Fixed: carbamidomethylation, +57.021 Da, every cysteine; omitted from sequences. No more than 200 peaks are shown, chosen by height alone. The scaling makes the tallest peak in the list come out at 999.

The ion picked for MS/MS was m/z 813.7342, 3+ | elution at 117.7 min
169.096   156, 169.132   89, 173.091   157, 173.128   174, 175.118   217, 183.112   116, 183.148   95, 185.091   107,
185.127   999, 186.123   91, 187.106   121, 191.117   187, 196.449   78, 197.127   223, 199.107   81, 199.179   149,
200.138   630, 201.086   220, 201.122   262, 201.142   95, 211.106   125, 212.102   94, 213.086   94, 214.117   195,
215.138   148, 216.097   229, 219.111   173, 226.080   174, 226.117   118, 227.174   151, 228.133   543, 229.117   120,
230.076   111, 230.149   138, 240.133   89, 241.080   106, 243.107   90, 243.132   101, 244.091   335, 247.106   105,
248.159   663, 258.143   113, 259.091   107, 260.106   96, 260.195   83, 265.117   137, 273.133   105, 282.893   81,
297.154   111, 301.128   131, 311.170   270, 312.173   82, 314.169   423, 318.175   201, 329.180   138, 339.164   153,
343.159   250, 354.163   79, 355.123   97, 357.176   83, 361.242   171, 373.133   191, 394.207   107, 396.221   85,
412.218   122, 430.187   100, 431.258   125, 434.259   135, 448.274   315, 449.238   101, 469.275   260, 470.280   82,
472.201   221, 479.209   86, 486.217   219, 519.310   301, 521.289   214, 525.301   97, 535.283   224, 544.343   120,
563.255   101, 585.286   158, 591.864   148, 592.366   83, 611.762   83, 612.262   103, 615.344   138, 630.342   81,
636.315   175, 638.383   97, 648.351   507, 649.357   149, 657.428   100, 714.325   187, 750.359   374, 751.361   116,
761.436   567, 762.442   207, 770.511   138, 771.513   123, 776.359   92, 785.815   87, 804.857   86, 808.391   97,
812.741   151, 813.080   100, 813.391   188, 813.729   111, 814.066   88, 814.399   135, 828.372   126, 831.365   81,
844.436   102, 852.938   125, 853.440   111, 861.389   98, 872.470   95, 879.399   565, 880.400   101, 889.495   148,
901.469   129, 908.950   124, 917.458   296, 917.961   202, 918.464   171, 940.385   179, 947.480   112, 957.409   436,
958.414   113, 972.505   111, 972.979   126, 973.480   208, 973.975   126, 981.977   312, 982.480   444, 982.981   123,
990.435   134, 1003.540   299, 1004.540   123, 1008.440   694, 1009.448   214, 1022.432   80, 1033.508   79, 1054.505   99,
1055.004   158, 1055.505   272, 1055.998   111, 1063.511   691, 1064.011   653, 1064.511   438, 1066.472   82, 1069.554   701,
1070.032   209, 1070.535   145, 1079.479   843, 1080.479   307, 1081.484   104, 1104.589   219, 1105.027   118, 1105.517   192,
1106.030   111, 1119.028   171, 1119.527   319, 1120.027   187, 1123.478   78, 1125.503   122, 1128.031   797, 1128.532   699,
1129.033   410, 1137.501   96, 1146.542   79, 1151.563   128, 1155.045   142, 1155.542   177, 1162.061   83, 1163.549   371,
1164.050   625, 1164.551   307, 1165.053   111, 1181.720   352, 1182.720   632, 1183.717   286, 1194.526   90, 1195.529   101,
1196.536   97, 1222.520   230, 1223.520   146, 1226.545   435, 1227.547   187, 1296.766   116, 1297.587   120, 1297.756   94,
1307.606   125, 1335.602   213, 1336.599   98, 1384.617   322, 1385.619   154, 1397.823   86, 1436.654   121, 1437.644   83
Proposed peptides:
1. LAEYEEERDSLTNQLEASLTK (0.99)
Modified residues: none; Calculated monoisotopic mass: 2438.1813 Da; Bond coverage: 16 of 20; Source protein: Rho-associated protein kinase 2 (ROCK2, A0A671WEK3); Residues whose order the peaks leave open: E7-S10, T20-K21
Annotated peaks: 248.16 y2 +TK, 361.24 y3 +L, 448.27 y4 +S, 519.31 y5 +A, 648.35 y6 +E, 761.44 y7 +L, 889.50 y8 +Q, 1003.54 y9 +N, 1104.59 y10 +T, 852.94 y15 2+, 917.46 y16 2+ +E, 981.98 y17 2+ +E, 1063.51 y18 2+ +Y, 1128.03 y19 2+ +E, 1163.55 y20 2+ +A, 185.13 b2 +LA, 314.17 b3 +E, 1222.52 b10, 611.76 b10 2+, 1335.60 b11 +L, 1436.65 b12 +T, 230.15 y2-H2O, 630.34 y6-H2O, 872.47 y8-NH3, 908.95 y16-NH3 2+, 972.98 y17-H2O 2+, 1054.51 y18-H2O 2+, 1055.00 y18-NH3 2+, 1119.03 y19-H2O 2+, 1119.53 y19-NH3 2+, 1155.05 y20-NH3 2+, 831.37 b14-NH3 2+, 1194.53 a10, 1307.61 a11, 813.73 precursor 3+, 311.17 int(LTN-H2O), 329.18 int(LTN), 312.17 int(LTN-H2O) iso1, 612.26 b10 2+ iso1, 649.36 y6 iso1, 762.44 y7 iso1, 814.07 precursor 3+ iso1, 814.40 precursor 3+ iso2, 853.44 y15 2+ iso1, 917.96 y16 2+ iso1, 918.46 y16 2+ iso2, 973.48 y17-H2O 2+ iso1, 973.98 y17-H2O 2+ iso2, 982.48 y17 2+ iso1, 982.98 y17 2+ iso2, 1004.54 y9 iso1, 1055.51 y18-NH3 2+ iso1, 1056.00 y18-NH3 2+ iso2, 1064.01 y18 2+ iso1, 1064.51 y18 2+ iso2, 1120.03 y19-NH3 2+ iso1, 1128.53 y19 2+ iso1, 1129.03 y19 2+ iso2, 1155.54 y20-NH3 2+ iso1, 1164.05 y20 2+ iso1, 1164.55 y20 2+ iso2, 1165.05 y20 2+ iso3, 1195.53 a10 iso1, 1196.54 a10 iso2, 1223.52 b10 iso1, 1336.60 b11 iso1
Another precursor seems to contribute: VNEELENEVSAFAEENDSSVTK (3+), giving 214.12 b2, 343.16 b3, 434.26 y4, 472.20 b4, 521.29 y5, 585.29 b5, 636.32 y6, 714.33 b6, 750.36 y7, 828.37 b7, 879.40 y8, 957.41 b8, 1008.44 y9, 1079.48 y10, 1226.55 y11, 1297.59 y12, 1384.62 y13

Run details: organism=Sparus aurata. Recorded for this sample: material: skin mucus; treatment: hypoxia. Cleavage enzyme: trypsin. The experiment used Q Exactive as its mass spectrometer.